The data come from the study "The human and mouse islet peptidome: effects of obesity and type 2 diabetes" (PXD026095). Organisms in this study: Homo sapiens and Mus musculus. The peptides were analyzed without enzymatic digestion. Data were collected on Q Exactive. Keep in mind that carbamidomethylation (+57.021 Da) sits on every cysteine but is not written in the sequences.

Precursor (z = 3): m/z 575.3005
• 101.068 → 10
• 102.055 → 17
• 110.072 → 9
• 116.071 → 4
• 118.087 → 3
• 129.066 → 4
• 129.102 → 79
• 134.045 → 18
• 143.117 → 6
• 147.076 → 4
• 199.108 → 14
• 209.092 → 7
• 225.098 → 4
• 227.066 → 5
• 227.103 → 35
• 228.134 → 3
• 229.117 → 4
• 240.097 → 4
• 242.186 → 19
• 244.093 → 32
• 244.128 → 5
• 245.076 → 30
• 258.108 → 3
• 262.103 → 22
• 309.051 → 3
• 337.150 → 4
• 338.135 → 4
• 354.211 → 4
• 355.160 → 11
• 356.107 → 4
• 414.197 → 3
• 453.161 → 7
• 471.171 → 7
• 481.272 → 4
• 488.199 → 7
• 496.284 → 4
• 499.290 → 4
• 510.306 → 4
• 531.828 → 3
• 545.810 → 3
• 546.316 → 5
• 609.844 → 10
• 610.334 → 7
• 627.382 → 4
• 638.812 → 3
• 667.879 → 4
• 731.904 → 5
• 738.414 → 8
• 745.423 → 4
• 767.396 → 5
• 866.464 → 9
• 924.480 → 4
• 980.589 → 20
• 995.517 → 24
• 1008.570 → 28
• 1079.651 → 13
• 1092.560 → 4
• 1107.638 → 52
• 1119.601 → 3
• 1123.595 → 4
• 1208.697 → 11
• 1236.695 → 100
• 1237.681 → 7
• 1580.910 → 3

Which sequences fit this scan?
LKAGEKPNGLVEPEQD
Conf.: 99%

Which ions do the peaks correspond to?
ion	m/z
imm. E	102.055
int(AG)	129.066
y1	134.045
int(EP-CO)	199.108
int(EP-H2O)	209.092
int(EP)	227.103
int(VE)	229.117
int(EQ-H2O)	240.097
b2	242.186
y2-H2O	244.093
y2-NH3	245.076
int(EQ)	258.108
y2	262.103
int(PEQ-H2O)	337.150
b7-NH3++	354.211
int(PEQ)	355.160
y4-NH3	471.171
b5-H2O	481.272
y4	488.199
b10-NH3++	496.284
b5	499.290
b12-H2O++	609.844
b12-NH3++	610.334
b6	627.382
b14++	731.904
a12	1208.697
b12	1236.695

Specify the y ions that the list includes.
y1, y2 and y4.